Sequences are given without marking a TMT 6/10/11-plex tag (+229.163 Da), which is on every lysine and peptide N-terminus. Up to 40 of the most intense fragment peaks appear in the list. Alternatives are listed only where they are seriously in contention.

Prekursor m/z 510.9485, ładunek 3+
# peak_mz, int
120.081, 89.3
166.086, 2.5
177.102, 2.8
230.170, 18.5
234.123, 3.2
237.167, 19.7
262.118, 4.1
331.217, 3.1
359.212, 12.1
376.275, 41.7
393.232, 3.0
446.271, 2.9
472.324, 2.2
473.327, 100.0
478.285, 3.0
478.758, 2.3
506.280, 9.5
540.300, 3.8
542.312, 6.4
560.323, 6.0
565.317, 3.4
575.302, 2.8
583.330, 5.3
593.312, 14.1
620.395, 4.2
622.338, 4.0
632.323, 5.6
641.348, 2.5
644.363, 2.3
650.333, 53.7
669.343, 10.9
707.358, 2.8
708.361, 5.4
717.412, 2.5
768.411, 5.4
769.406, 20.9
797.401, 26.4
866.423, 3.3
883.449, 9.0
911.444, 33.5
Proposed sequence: EFSGFNFPK [very high, 99%]
Modifications: only the fixed ones; Calculated mass: 1529.8284 Da; Precursor mass error: -3.1 ppm; Bond coverage: 8 of 8; Species: Drosophila melanogaster; Measured neutral mass: 1529.824 Da; Order taken from the database: none
Marked peaks:
y1 376.275
y2 473.327
y2 2+ 237.167
y3 620.395
b1 359.212
b2 506.280
b3 593.312
b4 650.333
b5 797.401
b6 911.444
y4-NH3 717.412
b3-H2O 575.302
b4-H2O 632.323
a1 331.217
a2 478.285
a3 565.317
a4 622.338
a5 769.406
a6 883.449
internal FN-CO 234.123
internal FN 262.118
imm. F 120.081
cleaved tag 230.170

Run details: Species: Drosophila melanogaster. Sample conditions: run type: fraction series; strain: w1118; material: thorax (skeletal muscle), male; mixed conditions: age 1 week and 8 weeks; fraction: 2. Protease for the digest: trypsin. The measurements used Orbitrap Fusion as the mass spectrometer and HCD for fragmentation.